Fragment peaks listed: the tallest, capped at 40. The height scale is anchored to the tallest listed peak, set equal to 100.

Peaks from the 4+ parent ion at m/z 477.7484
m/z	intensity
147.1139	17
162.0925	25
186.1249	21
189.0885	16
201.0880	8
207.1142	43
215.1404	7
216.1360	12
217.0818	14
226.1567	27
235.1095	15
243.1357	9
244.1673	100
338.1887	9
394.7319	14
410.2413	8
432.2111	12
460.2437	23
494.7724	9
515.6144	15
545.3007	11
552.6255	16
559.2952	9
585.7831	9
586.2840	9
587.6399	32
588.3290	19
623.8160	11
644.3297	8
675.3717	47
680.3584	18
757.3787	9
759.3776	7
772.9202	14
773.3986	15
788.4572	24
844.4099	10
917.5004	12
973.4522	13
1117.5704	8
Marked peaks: {"y1": 147.1139, "int(GK)": 186.1249, "int(SE-CO)": 189.0885, "int(EA)": 201.0880, "a2": 207.1142, "int(LE-CO)": 215.1404, "int(SK)": 216.1360, "int(SE)": 217.0818, "y2-H2O": 226.1567, "b2": 235.1095, "int(LE)": 243.1357, "y2": 244.1673, "y6 2+": 338.1887, "y7 2+": 394.7319, "int(SKSE)": 432.2111, "y4": 460.2437, "y9 2+": 494.7724, "y14 3+": 515.6144, "y10 2+": 559.2952, "y16 3+": 587.6399, "y11 2+": 623.8160, "y6": 675.3717, "y12 2+": 680.3584, "b14-H2O 2+": 759.3776, "y14 2+": 772.9202, "y7": 788.4572, "y8": 917.5004}
Proposed peptide: FSEGKLEEAELSKSEPK, secure, 99%
Formula: C83H134N20O31; Theoretical neutral mass: 1906.9524 Da; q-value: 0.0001; Residues whose order the peaks leave open: G4-K5, S12-K13, S14-E15

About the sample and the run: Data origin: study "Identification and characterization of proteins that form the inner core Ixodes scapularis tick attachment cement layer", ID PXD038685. Species in the dataset: Ixodes scapularis and Oryctolagus cuniculus. Sample details: extract: urea protein extract, trypsin digest. Proteins were digested with trypsin. Measurements were performed with Q Exactive HF as the instrument.